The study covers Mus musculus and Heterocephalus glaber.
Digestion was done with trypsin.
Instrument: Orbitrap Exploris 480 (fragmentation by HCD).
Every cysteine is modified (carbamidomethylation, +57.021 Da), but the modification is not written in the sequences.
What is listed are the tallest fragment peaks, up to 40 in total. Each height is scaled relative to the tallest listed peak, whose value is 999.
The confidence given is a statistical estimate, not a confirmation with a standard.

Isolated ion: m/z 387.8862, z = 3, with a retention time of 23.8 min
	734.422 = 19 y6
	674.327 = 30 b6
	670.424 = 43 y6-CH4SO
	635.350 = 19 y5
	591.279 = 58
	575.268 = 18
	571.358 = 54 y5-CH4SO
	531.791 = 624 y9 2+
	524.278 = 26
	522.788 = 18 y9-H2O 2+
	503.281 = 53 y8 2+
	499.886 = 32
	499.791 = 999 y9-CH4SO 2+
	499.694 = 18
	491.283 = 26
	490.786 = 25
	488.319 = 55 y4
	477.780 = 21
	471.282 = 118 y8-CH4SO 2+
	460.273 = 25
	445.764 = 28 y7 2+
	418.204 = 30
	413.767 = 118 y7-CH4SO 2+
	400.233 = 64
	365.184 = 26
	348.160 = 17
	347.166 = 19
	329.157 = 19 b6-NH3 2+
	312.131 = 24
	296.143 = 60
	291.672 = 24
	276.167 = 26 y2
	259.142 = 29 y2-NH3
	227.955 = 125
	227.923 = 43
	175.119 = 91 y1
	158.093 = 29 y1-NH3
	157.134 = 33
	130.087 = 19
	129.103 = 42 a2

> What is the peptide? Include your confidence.
VGDRVM(+15.99)VLTR - firm

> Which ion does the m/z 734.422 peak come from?
The identity of the m/z 734.422 peak is y6: the last 6 residues (VMVLTR), charge 1+.

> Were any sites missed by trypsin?
Cleavage did not occur after R4; the total is 1.

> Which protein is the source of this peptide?
Synaptic vesicle membrane protein VAT-1 homolog (Vat1, A0AAX6RFJ1, Heterocephalus glaber), residues 126 to 135 (shared; other genes: 1).